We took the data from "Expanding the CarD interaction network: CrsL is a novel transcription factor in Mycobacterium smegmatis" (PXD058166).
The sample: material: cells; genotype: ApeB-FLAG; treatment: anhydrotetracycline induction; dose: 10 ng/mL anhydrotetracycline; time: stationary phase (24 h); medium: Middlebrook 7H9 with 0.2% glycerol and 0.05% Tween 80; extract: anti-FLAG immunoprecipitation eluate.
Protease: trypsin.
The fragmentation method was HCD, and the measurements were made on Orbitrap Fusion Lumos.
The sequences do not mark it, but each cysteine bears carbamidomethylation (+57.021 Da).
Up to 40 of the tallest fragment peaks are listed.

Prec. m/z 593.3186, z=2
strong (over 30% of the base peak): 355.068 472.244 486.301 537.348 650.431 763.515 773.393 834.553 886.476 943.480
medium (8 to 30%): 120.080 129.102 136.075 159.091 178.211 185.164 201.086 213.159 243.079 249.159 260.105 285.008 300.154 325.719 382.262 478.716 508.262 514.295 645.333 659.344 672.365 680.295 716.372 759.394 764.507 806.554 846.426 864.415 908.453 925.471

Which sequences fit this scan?
1. EAVLGAMPIER [99%]

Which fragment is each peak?
y4 514.295, y5 645.333, y6 716.372, y7 773.393, y8 886.476, b2 201.086, b3 300.154

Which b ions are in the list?
b2 and b3.

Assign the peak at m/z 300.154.
The ion b3 accounts for m/z 300.154: the first 3 residues (EAV), charge 1+.